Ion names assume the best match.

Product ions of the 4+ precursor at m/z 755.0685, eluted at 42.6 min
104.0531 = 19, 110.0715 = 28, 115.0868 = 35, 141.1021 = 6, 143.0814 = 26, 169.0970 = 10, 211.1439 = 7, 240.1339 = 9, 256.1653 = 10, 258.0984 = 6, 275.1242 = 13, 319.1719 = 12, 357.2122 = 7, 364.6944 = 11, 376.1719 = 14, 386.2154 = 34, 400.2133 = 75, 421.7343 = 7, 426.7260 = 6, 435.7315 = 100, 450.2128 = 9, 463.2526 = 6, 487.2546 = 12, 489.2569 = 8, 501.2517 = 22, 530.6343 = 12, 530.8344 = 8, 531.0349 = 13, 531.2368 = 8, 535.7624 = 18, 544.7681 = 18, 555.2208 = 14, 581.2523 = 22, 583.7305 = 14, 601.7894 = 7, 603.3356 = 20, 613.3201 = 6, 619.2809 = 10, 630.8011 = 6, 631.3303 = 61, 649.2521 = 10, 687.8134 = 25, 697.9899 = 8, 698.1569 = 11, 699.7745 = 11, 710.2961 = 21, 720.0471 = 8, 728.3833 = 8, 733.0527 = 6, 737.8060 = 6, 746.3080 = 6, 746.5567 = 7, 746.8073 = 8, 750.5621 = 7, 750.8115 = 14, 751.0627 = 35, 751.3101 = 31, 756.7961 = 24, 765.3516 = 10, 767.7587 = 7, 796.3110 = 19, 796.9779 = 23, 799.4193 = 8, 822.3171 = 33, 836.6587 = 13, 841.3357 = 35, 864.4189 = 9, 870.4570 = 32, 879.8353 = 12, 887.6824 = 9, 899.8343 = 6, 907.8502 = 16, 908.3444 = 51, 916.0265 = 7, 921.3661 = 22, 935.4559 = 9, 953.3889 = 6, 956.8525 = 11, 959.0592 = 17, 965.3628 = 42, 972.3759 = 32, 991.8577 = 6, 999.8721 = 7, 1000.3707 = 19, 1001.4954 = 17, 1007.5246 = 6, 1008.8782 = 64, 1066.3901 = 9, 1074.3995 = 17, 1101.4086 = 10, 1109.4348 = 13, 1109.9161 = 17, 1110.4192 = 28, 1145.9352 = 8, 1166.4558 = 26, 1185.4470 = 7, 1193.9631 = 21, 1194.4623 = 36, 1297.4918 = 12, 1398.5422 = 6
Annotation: Imm-M 104.0531 | Imm-H 110.0715 | a2 115.0868 | int. PA-CO 141.1021 | b2 143.0814 | int. PA 169.0970 | int. PAA 240.1339 | b3 256.1653 | int. HH 275.1242 | y3 319.1719 | b4 357.2122 | b7++ 364.6944 | int. THH 376.1719 | b8++ 400.2133 | b9-H2O++ 426.7260 | b9++ 435.7315 | y4 450.2128 | int. LTHH 489.2569 | b10++ 501.2517 | b11-H2O++ 535.7624 | b11++ 544.7681 | y9++ 555.2208 | y5 581.2523 | y10++ 583.7305 | b12++ 601.7894 | a6 603.3356 | b6-H2O 613.3201 | b6 631.3303 | y11++ 649.2521 | b14++ 687.8134 | y12++ 699.7745 | y6 710.2961 | b7 728.3833 | precursor-H2O++++ 750.5621 | precursor-NH3++++ 750.8115 | precursor-NH3++++ 13C 751.0627 | precursor-NH3++++ 13C2 751.3101 | y13++ 756.7961 | y22+++ 796.3110 | b8 799.4193 | y14++ 822.3171 | y7 841.3357 | b9 870.4570 | y15++ 879.8353 | y24+++ 887.6824 | y16-NH3++ 899.8343 | y16++ 908.3444 | y25+++ 921.3661 | y17-NH3++ 956.8525 | y26+++ 959.0592 | y17++ 965.3628 | y8 972.3759 | y18-H2O++ 999.8721 | y18-NH3++ 1000.3707 | b10 1001.4954 | y18++ 1008.8782 | y19++ 1074.3995 | y20-NH3++ 1101.4086 | y9 1109.4348 | y20++ 1109.9161 | y20++ 13C 1110.4192 | y10 1166.4558 | y22-NH3++ 1185.4470 | y22++ 1193.9631 | y22++ 13C 1194.4623 | y11 1297.4918 | y12 1398.5422
Suggested sequence: AALTHHPAAMSNGN[+0.9840]MNTMGHMMEMMGSR
Match probability: 70%
Runners-up: AALTHHPAAMSN[+0.9840]GNMNTMGHMMEMMGSR 30%

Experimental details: Source species: Homo sapiens. Conditions of this sample: strain: U2OS; material: cells; extract: SUMO-modified peptides enriched; method: Q Exactive HF, fractionated; fraction: fraction 5. The peptides result from digestion with trypsin. MS/MS fragmentation: HCD.